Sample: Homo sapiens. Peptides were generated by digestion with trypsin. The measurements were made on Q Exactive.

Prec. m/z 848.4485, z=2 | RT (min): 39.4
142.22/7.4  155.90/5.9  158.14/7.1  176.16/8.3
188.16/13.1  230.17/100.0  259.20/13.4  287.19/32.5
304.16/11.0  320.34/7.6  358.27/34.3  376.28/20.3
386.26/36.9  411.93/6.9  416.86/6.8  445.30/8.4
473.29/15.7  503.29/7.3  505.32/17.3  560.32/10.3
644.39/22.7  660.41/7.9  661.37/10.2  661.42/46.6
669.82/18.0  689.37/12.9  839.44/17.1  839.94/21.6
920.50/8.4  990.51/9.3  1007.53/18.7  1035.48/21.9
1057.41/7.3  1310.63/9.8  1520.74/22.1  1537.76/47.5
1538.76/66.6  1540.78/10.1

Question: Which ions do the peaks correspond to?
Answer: y1 +K[TMT6plex] at 376.28, y2 +E at 505.32, y3 +R at 661.42, y6 +SGD at 920.50, y7 +S at 1007.53, y10 +SSE at 1310.63, b1 +[TMT6plex]-G at 287.19, b2 +V at 386.26, b3 +S at 473.29, b4 +S at 560.32, b5 +E at 689.37, b9 at 1035.48, y3-NH3 at 644.39, y7-NH3 at 990.51, a1 at 259.20, a2 at 358.27, a3 at 445.30, a5 at 661.37, prec-H2O(2+) at 839.44, prec-NH3(2+) at 839.94, cleaved tag at 230.17

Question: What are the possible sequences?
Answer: [TMT6plex]-GVSSESSGDREK[TMT6plex], 99%

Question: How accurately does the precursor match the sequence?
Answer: theoretical_mz=848.4493; error=-1.0 ppm.